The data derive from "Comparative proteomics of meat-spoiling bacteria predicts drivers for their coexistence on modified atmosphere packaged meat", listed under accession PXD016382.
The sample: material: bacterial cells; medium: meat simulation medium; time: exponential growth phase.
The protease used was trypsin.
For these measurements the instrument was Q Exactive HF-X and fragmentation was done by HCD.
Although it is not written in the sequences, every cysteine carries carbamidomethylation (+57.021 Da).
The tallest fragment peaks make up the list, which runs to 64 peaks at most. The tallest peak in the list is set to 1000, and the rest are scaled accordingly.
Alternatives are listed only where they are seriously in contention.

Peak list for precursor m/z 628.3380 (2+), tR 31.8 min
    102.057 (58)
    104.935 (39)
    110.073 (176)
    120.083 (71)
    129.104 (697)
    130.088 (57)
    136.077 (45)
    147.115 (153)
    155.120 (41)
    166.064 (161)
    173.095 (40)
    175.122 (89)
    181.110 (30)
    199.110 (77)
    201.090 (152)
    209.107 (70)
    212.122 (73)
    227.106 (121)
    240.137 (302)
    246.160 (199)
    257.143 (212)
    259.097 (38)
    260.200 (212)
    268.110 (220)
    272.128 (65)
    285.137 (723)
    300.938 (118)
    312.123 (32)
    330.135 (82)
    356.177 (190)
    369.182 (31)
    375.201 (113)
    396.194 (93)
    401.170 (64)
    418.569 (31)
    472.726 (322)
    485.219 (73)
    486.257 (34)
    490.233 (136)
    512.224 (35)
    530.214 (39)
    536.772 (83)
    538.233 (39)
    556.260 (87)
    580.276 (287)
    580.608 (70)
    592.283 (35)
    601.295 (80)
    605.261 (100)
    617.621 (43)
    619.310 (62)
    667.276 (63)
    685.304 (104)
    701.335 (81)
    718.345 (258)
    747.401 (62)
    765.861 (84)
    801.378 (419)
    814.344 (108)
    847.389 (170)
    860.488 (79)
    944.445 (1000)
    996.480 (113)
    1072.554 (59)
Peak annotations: {"y1 +K": 147.115, "y2 +L": 260.200, "y6": 747.401, "y7 +I": 860.488, "b4": 396.194, "b9": 996.480, "y1-H2O": 129.104, "y1-NH3": 130.088, "y5-H2O": 601.295, "b9-NH3++": 490.233, "a3": 240.137, "E immonium": 102.057}
Best match: AN[-17.0265]VQIKDEDLK
Confidence in the match: very weak
Other possibilities: ANVQ[-17.0265]IKDEDLK - very weak
The doubt is over which residue is modified.